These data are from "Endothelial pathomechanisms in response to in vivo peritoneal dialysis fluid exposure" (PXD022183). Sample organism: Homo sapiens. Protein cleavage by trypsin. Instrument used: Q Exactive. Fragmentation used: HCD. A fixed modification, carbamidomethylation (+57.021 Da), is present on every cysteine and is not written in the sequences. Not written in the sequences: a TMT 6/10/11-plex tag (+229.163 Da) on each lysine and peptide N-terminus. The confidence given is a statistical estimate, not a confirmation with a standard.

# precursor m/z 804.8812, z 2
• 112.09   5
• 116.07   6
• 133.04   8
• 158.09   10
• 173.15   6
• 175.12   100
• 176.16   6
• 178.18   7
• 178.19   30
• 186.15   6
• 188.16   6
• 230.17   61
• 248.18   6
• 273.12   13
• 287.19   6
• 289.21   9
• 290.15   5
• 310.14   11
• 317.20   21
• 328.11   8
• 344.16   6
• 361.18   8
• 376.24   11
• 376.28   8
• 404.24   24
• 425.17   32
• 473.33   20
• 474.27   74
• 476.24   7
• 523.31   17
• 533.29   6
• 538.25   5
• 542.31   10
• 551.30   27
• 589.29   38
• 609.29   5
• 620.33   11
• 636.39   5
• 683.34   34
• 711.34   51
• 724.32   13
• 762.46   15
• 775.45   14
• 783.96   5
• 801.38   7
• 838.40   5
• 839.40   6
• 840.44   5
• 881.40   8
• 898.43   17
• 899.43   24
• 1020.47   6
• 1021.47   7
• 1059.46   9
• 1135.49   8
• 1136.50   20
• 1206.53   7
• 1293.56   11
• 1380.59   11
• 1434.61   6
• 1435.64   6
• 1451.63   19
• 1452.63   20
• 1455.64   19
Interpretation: SSFCPPDDLADR
Chance of being right: 99%
Formula: C65[13C]4H106N17[15N]O24S
Calculated mass: 1607.7453 Da
Precursor mass error: +1.6 ppm
Protein: Polyunsaturated fatty acid lipoxygenase ALOX15 (ALOX15, P16050)
Position in protein: 439-450
Measured neutral mass: 1607.748 Da
Stretches of unproven order: P6-D7
Fragment assignments: immonium R-NH3 112.09, immonium C(cam) 133.04, y1-NH3 158.09, y1 175.12, whole tag 230.17, y2-NH3 273.12, a1 289.21, y2 290.15, int(PPD) 310.14, b1 317.20, int(PDD) 328.11, y3-NH3 344.16, y3 361.18, a2 376.24, b2 404.24, int(PPDD) 425.17, y4 474.27, a3 523.31, b3-H2O 533.29, int(PPDDL) 538.25, b3 551.30, y5 589.29, int(PPDDLA) 609.29, a4 683.34, b4 711.34, y7 801.38, y8-NH3 881.40, y8 898.43, b7 1020.47, b7 isotope 1021.47, b8 1135.49